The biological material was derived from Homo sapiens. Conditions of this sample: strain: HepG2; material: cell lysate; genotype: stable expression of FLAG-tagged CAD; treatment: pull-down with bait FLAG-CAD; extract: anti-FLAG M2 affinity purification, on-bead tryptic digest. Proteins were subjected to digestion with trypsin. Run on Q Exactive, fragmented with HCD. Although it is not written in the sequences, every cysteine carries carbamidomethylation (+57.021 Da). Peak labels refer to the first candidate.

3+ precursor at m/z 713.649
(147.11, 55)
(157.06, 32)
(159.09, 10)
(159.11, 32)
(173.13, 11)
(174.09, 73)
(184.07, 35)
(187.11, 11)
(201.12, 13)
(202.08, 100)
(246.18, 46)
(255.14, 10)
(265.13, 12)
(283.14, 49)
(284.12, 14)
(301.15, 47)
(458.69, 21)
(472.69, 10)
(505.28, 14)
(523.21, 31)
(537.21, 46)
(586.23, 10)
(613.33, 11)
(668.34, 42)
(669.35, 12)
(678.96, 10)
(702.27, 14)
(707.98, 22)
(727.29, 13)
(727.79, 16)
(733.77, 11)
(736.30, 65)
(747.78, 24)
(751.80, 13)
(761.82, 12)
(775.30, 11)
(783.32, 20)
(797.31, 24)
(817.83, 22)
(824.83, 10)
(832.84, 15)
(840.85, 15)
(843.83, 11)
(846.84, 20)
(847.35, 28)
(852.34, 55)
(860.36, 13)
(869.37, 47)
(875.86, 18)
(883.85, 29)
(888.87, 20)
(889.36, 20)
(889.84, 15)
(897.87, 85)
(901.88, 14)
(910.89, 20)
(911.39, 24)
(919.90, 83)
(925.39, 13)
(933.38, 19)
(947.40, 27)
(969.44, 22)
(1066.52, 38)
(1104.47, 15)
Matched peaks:
- y1 +K, 147.11
- y2 +V, 246.18
- y3++ +V, 173.13
- y4 +C, 505.28
- y5 +Y, 668.34
- y9, 1066.52
- y16++, 869.37
- y17++ +T, 919.90
- y18++ +V, 969.44
- b2 +NS, 202.08
- b3 +V, 301.15
- y16-H2O++, 860.36
- y17-H2O++, 910.89
- b2-H2O, 184.07
- b3-H2O, 283.14
- b3-NH3, 284.12
- a2, 174.09
- prec-NH3+++, 707.98
- internal-SV-CO, 159.11
- internal-SV, 187.11
- internal-VT, 201.12
- y17-H2O++ isotope, 911.39
Peptide matches:
* NSVTGGTAAFEPSVDYCVVK + a calcium ion in place of two protons (+37.947 Da) (site open), probability 90%
From protein: Multifunctional protein CAD (CAD, P27708) | Species: Homo sapiens